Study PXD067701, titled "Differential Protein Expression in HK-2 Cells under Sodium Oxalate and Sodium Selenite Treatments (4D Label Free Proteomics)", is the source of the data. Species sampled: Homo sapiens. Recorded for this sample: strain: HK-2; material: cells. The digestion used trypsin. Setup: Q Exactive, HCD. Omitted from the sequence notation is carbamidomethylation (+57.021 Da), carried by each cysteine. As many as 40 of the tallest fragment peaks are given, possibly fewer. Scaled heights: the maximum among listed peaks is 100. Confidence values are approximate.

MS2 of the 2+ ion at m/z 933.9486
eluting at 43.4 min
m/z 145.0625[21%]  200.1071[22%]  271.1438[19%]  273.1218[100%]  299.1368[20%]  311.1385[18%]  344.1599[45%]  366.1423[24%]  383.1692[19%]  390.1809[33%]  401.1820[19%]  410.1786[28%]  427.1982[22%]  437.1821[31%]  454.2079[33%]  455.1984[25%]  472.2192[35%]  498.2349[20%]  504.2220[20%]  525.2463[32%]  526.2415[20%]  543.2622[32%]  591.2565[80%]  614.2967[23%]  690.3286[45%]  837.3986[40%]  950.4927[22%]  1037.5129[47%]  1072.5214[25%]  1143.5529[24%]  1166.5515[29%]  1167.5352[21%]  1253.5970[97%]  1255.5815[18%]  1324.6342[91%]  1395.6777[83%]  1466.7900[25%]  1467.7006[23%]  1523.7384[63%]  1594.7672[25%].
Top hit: SGQAGAAASESLFVSNHAY (prob. 0.99)
Mods: none
Precursor error: +15.1 ppm
Share of listed intensity explained: 78%
Bond coverage: 15 of 18
Protein: Fructose-bisphosphate aldolase A (ALDOA, P04075)
Termini: one end was not made by the enzyme
Annotated peaks:
m/z 145.0625[21%][b2]  200.1071[22%][internal QA]  271.1438[19%][internal AGAA]  273.1218[100%][b3]  299.1368[20%][unknown]  311.1385[18%][unknown]  344.1599[45%][b4]  366.1423[24%][unknown]  383.1692[19%][b5-H2O]  390.1809[33%][y3]  401.1820[19%][b5]  410.1786[28%][unknown]  427.1982[22%][unknown]  437.1821[31%][unknown]  454.2079[33%][b6-H2O]  455.1984[25%][b6-NH3]  472.2192[35%][b6]  498.2349[20%][unknown]  504.2220[20%][y4]  525.2463[32%][b7-H2O]  526.2415[20%][unknown]  543.2622[32%][b7]  591.2565[80%][y5]  614.2967[23%][b8]  690.3286[45%][y6]  837.3986[40%][y7]  950.4927[22%][y8]  1037.5129[47%][y9]  1072.5214[25%][unknown]  1143.5529[24%][unknown]  1166.5515[29%][y10]  1167.5352[21%][unknown]  1253.5970[97%][y11]  1255.5815[18%][unknown]  1324.6342[91%][y12]  1395.6777[83%][y13]  1466.7900[25%][unknown]  1467.7006[23%][unknown]  1523.7384[63%][y15]  1594.7672[25%][y16].